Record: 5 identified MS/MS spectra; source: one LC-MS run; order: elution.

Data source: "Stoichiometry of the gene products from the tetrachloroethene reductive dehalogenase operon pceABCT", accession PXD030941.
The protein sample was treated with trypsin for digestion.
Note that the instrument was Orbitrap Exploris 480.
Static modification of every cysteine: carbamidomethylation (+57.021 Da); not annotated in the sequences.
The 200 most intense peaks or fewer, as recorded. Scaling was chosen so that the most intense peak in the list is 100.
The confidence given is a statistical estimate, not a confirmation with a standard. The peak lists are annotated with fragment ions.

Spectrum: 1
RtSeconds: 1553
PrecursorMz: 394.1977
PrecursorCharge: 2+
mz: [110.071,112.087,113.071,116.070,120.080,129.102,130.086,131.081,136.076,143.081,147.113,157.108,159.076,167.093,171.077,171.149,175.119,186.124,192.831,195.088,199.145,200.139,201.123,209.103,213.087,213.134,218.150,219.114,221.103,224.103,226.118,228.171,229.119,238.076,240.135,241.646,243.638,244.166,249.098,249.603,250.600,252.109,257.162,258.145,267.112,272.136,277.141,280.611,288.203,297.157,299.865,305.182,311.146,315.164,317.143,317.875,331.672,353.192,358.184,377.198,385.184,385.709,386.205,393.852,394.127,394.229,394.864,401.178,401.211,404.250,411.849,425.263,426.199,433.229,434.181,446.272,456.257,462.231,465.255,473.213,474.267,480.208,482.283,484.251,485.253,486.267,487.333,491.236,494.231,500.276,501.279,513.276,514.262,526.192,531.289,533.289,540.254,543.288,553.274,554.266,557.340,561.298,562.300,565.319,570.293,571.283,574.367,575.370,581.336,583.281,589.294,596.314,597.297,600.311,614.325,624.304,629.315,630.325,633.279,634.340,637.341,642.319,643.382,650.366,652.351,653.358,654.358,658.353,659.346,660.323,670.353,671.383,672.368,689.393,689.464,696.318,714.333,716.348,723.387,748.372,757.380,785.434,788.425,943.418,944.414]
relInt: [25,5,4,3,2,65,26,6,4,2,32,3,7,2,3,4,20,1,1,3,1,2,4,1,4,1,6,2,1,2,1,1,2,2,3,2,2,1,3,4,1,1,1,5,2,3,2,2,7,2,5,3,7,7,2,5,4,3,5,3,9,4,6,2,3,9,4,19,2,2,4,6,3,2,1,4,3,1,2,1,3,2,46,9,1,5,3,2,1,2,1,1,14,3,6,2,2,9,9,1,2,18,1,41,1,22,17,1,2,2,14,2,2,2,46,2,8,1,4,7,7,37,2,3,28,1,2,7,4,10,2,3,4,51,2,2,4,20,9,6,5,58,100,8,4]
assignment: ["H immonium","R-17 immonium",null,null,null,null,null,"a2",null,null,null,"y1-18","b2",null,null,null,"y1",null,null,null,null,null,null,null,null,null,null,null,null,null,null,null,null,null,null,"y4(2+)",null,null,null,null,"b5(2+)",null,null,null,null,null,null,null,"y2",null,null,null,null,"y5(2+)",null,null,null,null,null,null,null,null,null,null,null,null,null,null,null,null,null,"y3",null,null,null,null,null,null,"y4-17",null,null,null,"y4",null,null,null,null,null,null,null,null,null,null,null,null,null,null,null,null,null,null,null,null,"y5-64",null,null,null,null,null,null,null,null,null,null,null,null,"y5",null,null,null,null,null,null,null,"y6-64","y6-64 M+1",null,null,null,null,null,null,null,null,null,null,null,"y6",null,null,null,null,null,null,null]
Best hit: ASM(+15.99)GHLR (prob. 0.99)
Elemental formula: C31H54N12O10S
Precursor mass error: +0.2 ppm
Measured neutral mass: 786.381 Da
Stretches of unproven order: none

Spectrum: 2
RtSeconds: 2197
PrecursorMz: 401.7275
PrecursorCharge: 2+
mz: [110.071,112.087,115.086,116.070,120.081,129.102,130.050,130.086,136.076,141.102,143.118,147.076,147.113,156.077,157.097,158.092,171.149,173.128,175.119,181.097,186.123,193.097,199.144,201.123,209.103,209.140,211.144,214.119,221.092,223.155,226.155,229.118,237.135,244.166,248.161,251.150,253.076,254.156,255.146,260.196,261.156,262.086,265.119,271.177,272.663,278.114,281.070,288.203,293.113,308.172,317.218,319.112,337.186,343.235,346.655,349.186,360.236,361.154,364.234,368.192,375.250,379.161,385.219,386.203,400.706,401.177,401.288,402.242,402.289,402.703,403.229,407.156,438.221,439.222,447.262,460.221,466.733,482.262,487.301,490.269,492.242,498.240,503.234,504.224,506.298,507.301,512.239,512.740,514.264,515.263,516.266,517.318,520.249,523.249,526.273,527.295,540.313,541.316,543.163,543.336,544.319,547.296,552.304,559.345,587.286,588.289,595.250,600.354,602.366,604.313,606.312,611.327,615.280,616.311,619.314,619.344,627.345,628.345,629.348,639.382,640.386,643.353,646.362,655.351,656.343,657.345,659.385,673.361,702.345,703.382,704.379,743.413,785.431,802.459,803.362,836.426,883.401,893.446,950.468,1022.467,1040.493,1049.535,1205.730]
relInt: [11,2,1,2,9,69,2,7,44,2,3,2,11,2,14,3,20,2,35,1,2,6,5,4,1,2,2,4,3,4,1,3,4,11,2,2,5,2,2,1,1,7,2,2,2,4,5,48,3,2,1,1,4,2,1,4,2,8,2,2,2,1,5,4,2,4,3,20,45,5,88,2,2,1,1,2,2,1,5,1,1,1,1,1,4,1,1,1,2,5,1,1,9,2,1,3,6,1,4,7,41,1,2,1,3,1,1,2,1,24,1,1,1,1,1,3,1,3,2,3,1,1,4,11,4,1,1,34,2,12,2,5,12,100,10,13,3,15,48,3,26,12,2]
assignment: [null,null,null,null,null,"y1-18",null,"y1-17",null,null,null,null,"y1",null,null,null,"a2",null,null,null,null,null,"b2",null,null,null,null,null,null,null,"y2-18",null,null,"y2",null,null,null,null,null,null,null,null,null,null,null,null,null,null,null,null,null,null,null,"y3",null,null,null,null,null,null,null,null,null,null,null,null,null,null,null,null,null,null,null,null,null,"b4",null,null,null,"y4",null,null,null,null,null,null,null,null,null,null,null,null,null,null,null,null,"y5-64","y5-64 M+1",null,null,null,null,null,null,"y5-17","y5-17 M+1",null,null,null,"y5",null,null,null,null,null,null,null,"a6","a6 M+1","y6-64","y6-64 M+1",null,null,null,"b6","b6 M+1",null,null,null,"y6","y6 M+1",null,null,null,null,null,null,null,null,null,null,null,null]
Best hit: VVNM(+15.99)VPK (prob. 0.90)
Elemental formula: C35H63N9O10S
Precursor mass error: -1.8 ppm
Measured neutral mass: 801.440 Da
Stretches of unproven order: none

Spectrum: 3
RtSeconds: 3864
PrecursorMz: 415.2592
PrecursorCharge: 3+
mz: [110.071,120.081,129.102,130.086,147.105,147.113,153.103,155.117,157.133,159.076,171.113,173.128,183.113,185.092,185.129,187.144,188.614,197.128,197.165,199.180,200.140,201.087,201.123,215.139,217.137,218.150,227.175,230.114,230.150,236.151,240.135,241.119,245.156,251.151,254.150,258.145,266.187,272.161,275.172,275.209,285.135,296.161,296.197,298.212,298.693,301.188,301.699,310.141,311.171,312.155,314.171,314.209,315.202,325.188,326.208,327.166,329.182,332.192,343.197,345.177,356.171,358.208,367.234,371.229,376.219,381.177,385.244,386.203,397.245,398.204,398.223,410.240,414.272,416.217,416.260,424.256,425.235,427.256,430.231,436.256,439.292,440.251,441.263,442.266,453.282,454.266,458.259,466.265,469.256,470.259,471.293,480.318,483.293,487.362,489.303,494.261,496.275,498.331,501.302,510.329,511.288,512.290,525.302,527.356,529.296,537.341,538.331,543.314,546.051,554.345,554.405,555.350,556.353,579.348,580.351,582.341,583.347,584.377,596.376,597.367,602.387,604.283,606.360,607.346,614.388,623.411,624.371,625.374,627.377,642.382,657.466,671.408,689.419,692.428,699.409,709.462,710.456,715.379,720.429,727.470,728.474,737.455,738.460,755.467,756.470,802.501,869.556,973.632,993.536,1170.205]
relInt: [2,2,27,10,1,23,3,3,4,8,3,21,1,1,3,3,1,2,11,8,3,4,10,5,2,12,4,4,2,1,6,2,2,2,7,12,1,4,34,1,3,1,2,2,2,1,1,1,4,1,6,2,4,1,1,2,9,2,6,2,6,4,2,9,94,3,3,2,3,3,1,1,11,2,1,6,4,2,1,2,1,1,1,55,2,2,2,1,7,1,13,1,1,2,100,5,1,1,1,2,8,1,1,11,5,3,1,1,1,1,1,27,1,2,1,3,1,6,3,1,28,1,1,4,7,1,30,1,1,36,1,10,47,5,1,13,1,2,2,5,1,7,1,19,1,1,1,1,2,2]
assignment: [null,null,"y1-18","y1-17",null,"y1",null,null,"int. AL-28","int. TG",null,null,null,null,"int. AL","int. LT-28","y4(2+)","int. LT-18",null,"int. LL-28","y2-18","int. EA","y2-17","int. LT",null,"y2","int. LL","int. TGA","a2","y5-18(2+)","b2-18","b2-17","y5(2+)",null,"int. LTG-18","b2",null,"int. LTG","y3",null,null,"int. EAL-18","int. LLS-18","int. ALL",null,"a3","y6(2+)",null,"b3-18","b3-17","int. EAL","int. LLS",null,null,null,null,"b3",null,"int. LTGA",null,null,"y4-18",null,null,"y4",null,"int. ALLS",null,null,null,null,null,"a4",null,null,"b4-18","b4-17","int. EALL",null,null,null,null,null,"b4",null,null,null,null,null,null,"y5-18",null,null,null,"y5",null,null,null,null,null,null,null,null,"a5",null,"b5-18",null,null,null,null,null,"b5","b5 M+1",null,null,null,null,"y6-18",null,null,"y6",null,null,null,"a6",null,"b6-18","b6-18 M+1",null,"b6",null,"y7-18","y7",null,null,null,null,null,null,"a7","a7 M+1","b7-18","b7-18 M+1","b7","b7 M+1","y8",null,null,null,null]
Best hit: KEALLSLLTGAK (prob. 0.99)
Elemental formula: C56H102N14O17
Precursor mass error: +0.8 ppm
Measured neutral mass: 1242.756 Da
Stretches of unproven order: K1-E2

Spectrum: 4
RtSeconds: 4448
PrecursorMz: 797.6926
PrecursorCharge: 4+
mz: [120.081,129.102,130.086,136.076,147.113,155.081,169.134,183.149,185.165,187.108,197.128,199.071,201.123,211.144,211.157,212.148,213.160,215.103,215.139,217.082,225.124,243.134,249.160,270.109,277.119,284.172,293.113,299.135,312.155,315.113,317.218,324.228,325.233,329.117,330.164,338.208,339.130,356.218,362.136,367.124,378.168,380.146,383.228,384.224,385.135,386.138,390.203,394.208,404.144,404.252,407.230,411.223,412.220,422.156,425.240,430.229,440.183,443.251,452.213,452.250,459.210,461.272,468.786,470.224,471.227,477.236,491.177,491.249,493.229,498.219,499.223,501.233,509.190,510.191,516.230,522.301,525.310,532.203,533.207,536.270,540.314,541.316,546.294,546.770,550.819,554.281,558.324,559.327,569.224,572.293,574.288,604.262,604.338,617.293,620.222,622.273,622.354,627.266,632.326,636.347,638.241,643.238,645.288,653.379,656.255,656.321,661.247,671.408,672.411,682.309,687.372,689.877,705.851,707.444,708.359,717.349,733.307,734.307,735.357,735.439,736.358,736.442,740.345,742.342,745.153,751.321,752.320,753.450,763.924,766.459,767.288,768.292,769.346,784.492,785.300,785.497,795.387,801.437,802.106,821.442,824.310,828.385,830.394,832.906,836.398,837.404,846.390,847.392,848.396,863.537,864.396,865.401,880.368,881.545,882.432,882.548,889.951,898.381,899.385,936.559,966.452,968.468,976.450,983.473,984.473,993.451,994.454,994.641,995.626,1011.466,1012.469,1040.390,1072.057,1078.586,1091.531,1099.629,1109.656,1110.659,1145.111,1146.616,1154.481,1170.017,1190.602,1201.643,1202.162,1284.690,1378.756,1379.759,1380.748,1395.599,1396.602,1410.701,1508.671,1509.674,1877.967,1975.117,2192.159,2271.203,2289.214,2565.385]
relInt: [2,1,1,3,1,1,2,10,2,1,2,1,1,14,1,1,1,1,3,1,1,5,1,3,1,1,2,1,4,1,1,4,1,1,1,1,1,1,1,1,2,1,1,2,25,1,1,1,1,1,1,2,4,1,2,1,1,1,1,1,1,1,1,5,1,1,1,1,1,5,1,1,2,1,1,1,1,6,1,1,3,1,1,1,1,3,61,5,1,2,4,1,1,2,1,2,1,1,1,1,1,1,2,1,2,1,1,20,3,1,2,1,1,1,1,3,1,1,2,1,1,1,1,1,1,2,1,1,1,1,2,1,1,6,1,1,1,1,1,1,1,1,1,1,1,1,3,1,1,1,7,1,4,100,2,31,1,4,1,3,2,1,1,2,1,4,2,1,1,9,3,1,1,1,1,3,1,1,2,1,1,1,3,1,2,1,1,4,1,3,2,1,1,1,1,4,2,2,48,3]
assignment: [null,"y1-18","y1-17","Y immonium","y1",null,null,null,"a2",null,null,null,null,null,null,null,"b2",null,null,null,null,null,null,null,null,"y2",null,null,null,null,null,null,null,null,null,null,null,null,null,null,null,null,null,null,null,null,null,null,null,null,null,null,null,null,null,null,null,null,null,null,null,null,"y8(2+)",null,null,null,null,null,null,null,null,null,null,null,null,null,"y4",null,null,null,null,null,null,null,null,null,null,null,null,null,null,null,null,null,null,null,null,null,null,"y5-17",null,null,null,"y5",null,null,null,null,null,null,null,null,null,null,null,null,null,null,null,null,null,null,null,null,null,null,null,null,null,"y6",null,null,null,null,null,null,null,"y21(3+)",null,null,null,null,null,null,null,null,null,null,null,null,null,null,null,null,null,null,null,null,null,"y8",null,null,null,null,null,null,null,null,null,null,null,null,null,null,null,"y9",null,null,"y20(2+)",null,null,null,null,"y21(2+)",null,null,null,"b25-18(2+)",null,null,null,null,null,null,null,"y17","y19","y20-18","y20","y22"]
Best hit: IVPVDVYIPGCPPRPESLVYGLLQLQHK (prob. 0.85); something else (prob. 0.15)
Elemental formula: C148H235N37O39S
Precursor mass error: +4.7 ppm
Measured neutral mass: 3186.741 Da
Stretches of unproven order: I1-V2, P3-V6, G10-C11, P12-V19, G21-L22, L25-Q26
Probable co-eluting peptide: ELLSEYEFPGDDIPIIPGSGLK (3+, m/z 797.08): 243.134 = b2 | 317.218 = y3 | 356.218 = b3 | 404.252 = y4 | 443.251 = b4 | 461.272 = y5 | 558.324 = y6 | 572.293 = b5 | 671.408 = y7 | 735.357 = b6 | 784.492 = y8 | 864.396 = b7 | 881.545 = y9 | 1011.466 = b8 | 1109.656 = y11 | 1378.756 = y14 | 1395.599 = b12 | 1508.671 = b13

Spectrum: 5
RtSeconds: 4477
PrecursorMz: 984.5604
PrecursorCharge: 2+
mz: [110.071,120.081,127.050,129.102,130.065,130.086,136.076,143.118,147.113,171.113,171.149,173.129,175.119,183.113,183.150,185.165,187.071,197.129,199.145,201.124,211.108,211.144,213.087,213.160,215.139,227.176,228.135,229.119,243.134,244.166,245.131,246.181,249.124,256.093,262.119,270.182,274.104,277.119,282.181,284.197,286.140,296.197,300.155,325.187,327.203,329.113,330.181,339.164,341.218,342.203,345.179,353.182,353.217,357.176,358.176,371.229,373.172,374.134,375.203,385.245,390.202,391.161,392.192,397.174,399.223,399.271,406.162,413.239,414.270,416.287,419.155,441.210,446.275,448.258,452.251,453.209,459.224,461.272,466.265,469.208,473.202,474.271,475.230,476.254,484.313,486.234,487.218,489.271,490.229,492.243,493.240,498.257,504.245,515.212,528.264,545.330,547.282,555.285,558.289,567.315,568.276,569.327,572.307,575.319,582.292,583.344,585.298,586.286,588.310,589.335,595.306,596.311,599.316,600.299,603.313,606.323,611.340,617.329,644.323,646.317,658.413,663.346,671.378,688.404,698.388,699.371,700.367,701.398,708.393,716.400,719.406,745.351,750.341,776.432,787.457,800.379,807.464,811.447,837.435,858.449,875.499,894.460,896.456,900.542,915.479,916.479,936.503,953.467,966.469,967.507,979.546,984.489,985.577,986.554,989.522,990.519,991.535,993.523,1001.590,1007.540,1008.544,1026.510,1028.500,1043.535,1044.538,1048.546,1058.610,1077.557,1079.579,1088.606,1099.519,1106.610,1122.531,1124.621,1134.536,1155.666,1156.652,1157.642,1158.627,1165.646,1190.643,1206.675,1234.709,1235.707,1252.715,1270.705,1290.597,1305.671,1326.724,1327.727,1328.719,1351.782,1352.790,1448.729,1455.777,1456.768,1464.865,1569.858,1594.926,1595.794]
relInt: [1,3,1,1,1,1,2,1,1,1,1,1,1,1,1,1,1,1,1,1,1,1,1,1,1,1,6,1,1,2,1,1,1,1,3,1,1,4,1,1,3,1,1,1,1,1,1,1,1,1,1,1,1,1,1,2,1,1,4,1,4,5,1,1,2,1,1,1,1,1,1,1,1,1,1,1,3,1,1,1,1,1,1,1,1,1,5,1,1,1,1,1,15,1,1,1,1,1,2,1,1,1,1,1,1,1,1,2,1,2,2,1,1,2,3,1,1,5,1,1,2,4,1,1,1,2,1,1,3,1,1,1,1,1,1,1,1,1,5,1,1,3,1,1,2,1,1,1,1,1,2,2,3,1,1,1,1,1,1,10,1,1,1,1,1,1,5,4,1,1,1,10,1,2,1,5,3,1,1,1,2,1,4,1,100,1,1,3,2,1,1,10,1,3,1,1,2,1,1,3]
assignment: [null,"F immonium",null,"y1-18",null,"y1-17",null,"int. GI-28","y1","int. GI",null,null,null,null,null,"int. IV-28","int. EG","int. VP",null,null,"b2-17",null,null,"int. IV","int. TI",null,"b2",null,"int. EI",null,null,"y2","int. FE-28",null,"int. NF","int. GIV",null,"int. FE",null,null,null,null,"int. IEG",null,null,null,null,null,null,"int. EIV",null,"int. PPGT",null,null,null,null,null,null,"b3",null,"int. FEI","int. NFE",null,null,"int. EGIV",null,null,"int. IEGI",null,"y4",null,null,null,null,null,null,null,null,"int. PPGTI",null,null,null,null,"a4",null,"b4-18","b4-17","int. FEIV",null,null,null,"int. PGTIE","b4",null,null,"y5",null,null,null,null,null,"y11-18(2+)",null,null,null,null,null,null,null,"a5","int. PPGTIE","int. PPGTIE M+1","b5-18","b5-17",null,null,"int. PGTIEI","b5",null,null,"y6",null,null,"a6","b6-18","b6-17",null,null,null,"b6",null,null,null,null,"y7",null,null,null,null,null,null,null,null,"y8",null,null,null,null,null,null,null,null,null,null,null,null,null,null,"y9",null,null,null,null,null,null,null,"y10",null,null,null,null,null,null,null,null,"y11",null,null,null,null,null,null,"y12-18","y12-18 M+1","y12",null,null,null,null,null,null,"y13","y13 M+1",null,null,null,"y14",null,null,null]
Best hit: LNFEIVPPGTIEIEGIVK (prob. 0.99)
Elemental formula: C92H150N20O27
Precursor mass error: +4.2 ppm
Measured neutral mass: 1967.106 Da
Stretches of unproven order: L1-N2, G15-I16